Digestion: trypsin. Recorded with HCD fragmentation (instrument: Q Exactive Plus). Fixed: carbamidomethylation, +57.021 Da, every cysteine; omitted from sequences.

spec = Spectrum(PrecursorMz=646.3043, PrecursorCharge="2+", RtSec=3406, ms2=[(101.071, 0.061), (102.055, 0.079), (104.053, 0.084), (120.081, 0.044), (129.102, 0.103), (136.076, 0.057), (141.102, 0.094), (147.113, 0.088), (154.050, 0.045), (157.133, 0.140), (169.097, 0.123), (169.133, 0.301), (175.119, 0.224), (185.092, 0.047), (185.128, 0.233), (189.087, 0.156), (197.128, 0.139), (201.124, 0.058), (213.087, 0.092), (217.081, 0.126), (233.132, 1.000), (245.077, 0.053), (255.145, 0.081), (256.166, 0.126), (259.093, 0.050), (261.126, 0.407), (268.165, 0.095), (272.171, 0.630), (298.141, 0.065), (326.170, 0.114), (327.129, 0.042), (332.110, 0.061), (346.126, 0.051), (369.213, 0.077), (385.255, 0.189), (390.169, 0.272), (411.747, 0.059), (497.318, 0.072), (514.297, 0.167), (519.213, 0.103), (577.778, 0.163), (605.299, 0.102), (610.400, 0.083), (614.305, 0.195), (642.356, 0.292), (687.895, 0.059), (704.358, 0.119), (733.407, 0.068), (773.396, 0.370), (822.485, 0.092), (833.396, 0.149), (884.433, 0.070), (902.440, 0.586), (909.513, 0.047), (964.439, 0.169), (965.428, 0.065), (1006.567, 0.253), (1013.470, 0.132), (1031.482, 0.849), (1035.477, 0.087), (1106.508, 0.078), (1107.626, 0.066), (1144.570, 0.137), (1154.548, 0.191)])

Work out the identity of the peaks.
* 175.119 = y1 +R
* 272.171 = y2 +P
* 385.255 = y3 +I
* 514.297 = y4 +E
* 642.356 = y5 +Q
* 773.396 = y6 +M
* 902.440 = y7 +E
* 1031.482 = y8 +E
* 1144.570 = y9 +L
* 261.126 = b2 +M[Oxidation]L
* 390.169 = b3 +E
* 519.213 = b4 +E
* 255.145 = y2-NH3
* 884.433 = y7-H2O
* 1013.470 = y8-H2O
* 197.128 = b2-CH4SO
* 326.170 = b3-CH4SO
* 233.132 = a2
* 614.305 = parent-CH4SO++
* 259.093 = internal EE
* 101.071 = immonium Q
* 102.055 = immonium E
* 104.053 = immonium M

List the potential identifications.
M[Oxidation]LEEMQEIPR (very high)